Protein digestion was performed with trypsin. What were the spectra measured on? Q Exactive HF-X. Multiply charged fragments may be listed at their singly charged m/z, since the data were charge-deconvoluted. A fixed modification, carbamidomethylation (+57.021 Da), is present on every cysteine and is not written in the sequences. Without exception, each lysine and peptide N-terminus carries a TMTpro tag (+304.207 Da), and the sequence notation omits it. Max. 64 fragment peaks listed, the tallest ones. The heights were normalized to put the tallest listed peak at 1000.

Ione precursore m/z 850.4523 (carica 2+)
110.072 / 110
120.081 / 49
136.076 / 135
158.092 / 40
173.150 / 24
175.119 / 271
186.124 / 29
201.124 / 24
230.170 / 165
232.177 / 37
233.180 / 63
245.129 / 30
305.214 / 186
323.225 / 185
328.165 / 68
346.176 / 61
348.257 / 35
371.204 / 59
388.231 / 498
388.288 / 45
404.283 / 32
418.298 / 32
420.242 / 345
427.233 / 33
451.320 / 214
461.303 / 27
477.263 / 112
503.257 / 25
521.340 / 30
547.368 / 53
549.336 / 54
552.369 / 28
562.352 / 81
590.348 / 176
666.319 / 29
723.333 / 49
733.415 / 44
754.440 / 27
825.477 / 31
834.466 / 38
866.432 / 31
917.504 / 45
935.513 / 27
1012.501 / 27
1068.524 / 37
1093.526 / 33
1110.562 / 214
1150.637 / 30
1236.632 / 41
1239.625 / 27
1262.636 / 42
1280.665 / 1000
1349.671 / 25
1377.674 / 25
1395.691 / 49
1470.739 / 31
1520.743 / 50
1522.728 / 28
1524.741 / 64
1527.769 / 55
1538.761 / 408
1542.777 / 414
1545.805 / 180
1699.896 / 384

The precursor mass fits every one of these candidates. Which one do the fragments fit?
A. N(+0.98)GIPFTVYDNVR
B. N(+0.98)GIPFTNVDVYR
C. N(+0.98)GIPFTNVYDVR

A; N(+0.98)GIPFTVYDNVR. Matched b and y ions per candidate: 12 for A, 9 for B and 9 for C.

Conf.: firm
Annotation: 120.081 [Imm-F], 136.076 [Imm-Y], 158.092 [y(1)-NH3], 175.119 [y(1)], 201.124 [internal-TV], 245.129 [internal-PF], 305.214 [cleaved tag], 328.165 [internal-PFT-H2O], 346.176 [internal-PFT], 371.204 [y(3)-NH3], 388.231 [y(3)], 420.242 [b(1)], 477.263 [b(2)], 503.257 [y(4)], 562.352 [a(3)], 590.348 [b(3)], 666.319 [y(5)], 723.333 [internal-PFTVYD], 834.466 [b(5)], 866.432 [y(7)], 917.504 [b(6)-H2O], 935.513 [b(6)], 1093.526 [y(9)-NH3], 1110.562 [y(9)], 1280.665 [y(11)], 1699.896 [parent]